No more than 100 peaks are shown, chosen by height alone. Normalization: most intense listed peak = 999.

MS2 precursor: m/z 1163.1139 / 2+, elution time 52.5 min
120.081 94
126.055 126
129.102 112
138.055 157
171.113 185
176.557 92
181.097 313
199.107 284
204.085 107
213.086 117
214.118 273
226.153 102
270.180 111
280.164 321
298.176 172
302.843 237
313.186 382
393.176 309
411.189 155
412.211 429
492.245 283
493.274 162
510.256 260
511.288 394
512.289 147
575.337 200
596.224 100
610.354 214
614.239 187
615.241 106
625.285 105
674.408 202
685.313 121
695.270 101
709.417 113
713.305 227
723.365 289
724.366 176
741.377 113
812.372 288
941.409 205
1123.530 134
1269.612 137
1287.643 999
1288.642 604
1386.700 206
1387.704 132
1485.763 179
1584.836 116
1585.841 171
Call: ETPTVNVVVVPGTENDVVETVK (90%)
Mods: none
Formula: C101H169N25O37
Calculated monoisotopic mass: 2324.2111 Da
Error: +0.9 ppm
Explained intensity: 58%
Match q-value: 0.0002
Peptide ends: one end was not made by the enzyme
Order taken from the database: E1-V7, P11-D16, V18-K22
Fragment matches:
* 129.102 = y1-H2O
* 213.086 = b2-H2O
* 280.164 = internal-PTV-H2O
* 298.176 = internal-PTV
* 313.186 = internal-VNV
* 411.189 = b4-H2O
* 510.256 = b5-H2O
* 511.288 = internal-PTVNV
* 512.289 = internal-PTVNV 13C
* 575.337 = y5
* 610.354 = internal-PTVNVV
* 614.239 = internal-PGTEND
* 615.241 = internal-PGTEND 13C
* 625.285 = b6-NH3
* 674.408 = y6
* 723.365 = b7-H2O
* 724.366 = b7-H2O 13C
* 741.377 = b7
* 1269.612 = y12-H2O
* 1287.643 = y12
* 1288.642 = y12 13C
* 1386.700 = y13
* 1387.704 = y13 13C
* 1485.763 = y14
* 1584.836 = y15
* 1585.841 = y15 13C

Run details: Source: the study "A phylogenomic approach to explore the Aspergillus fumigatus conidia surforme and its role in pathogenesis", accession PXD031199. Proteins were subjected to digestion with trypsin. Acquisition was done on Q Exactive HF.